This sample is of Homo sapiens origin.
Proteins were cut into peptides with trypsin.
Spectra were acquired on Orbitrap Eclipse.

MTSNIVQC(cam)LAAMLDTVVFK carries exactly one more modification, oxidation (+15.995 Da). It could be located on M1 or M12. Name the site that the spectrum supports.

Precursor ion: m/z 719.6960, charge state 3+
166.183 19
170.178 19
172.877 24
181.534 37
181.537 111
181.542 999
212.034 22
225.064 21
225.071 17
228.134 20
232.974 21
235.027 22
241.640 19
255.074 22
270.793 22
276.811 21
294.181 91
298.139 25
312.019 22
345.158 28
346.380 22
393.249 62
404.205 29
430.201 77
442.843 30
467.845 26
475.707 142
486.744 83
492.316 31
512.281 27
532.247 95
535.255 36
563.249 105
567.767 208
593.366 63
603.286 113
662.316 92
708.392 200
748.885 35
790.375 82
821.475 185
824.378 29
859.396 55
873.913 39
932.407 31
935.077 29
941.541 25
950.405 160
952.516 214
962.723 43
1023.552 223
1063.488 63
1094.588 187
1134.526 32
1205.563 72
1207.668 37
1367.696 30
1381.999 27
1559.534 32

Modification at M1 explains y8 at 952.516, y9 at 1023.552 and y10 at 1094.588; modification at M12 does not. Answer: M1 (M(ox)TSNIVQC(cam)LAAMLDTVVFK).

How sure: secure
Explained peaks: {"internal-NI": 228.134, "y2": 294.181, "internal-C(cam)LA": 345.158, "y3": 393.249, "y4": 492.316, "y9(2+)": 512.281, "a5": 535.255, "b5": 563.249, "y5": 593.366, "b6": 662.316, "y6": 708.392, "b7": 790.375, "y7": 821.475, "b8": 950.405, "y8": 952.516, "y9": 1023.552, "b9": 1063.488, "y10": 1094.588, "b10": 1134.526, "b11": 1205.563, "y11": 1207.668, "y12": 1367.696}